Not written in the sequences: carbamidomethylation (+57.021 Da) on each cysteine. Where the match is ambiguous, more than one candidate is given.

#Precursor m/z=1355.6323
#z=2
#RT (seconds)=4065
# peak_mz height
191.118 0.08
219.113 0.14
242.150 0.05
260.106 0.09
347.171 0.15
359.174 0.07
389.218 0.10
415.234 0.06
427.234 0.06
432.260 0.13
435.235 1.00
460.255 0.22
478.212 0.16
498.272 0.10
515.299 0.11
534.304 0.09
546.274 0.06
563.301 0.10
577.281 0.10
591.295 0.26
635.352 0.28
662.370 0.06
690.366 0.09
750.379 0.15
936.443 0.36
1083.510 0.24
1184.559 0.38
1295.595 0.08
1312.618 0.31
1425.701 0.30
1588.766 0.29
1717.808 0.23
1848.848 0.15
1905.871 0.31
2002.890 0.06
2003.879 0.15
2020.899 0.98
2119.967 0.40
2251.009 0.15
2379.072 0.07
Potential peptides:
1. AFIGAMVN(deam)GMEYLQTFGEDTVPYR 0.99
Precursor mass error: +1.7 ppm; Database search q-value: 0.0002; Source protein: Phycobiliprotein ApcE (apcE, Q55544); Protein positions: 833-856; Observed mass: 2709.250 Da
What each peak is: 191.118: a2 | 219.113: b2 | 242.150: internal-LQ | 260.106: internal-GAM | 359.174: internal-GAMV | 389.218: b4 | 432.260: a5 | 435.235: y3 | 460.255: b5 | 534.304: y4 | 563.301: a6 | 591.295: b6 | 635.352: y5 | 662.370: a7 | 690.366: b7 | 750.379: y6 | 936.443: y8 | 1083.510: y9 | 1184.559: y10 | 1295.595: y11-NH3 | 1312.618: y11 | 1425.701: y12 | 1588.766: y13 | 1717.808: y14 | 1848.848: y15 | 1905.871: y16 | 2002.890: y17-H2O | 2003.879: y17-NH3 | 2020.899: y17 | 2119.967: y18 | 2251.009: y19 | 2379.072: y21

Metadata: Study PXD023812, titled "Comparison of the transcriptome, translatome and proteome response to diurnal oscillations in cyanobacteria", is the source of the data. organism=Synechocystis sp. PCC 6803 substr. GT-I. Sample conditions: strain: PCC 6803 substrain GT-I; material: cells; medium: BG-11; setting: turbidostat photobioreactor, artificial day-night light regime, 7% CO2. Digestion was done with trypsin. The mass spectrometer used was Q Exactive HF, with HCD as the fragmentation method.